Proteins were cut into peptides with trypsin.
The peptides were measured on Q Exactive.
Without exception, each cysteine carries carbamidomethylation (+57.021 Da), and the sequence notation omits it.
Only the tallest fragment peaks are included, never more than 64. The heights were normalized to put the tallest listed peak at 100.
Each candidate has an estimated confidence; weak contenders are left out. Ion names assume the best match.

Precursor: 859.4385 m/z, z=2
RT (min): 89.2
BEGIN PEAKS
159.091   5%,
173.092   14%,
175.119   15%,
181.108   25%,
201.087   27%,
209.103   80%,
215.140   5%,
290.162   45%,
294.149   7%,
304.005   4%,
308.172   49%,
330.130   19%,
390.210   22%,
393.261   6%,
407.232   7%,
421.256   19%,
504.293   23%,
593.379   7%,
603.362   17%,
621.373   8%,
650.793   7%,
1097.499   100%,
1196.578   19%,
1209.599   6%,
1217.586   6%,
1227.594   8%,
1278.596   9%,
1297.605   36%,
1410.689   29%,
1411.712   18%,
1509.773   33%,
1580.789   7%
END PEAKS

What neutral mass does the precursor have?
From (m/z − 1.00728) × 2 we get 1716.862 Da.

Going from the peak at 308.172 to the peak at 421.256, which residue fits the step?
The separation is 113.084, consistent with leucine or isoleucine (L/I) at residue mass 113.084.

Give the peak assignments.
175.119 y1
390.210 y3
1097.499 y9
1196.578 y10
1297.605 y11
1410.689 y12
1509.773 y13
1580.789 y14
209.103 b2
308.172 b3
421.256 b4
621.373 b6
290.162 b3-H2O
504.293 b5-H2O
603.362 b6-H2O
181.108 a2
393.261 a4
593.379 a6
215.140 internal IT

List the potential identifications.
  HAVITVPAYFNDSQR (near certain, 99%)

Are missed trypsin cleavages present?
None.

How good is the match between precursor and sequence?
Using the theoretical m/z of 859.4365, one obtains an error of +2.4 ppm.